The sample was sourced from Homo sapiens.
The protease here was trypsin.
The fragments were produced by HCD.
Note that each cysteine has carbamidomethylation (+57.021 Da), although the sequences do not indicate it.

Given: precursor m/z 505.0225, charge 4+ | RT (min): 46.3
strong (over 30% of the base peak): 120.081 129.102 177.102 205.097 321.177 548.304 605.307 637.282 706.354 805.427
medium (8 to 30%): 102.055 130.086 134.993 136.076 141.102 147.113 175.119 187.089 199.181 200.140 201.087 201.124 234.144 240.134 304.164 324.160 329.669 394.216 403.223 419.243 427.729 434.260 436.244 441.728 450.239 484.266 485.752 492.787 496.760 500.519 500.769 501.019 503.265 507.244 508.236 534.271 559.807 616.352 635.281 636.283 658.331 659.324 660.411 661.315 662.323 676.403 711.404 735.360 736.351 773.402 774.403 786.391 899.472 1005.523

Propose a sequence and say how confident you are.
[-17.0265]-QRKFDQLLAEEKNISSK (firm, 99%)

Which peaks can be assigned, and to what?
- 102.055: imm(E)
- 120.081: imm(F)
- 129.102: y1-H2O
- 130.086: y1-NH3
- 147.113: y1
- 234.144: y2
- 321.177: y3
- 329.669: b5(2+)
- 394.216: y7-H2O(2+)
- 403.223: y7(2+)
- 434.260: y4
- 441.728: b7-NH3(2+)
- 450.239: b7(2+)
- 500.519: precursor-H2O(4+)
- 500.769: precursor-NH3(4+)
- 501.019: precursor-NH3(4+) M+1
- 503.265: y9(2+)
- 548.304: y5
- 559.807: y10(2+)
- 616.352: y11(2+)
- 658.331: b5
- 676.403: y6
- 786.391: b6
- 899.472: b7
- 1005.523: y9

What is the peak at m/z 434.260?
The ion observed at m/z 434.260 is y4. It represents the last 4 residues (ISSK), charge 1+.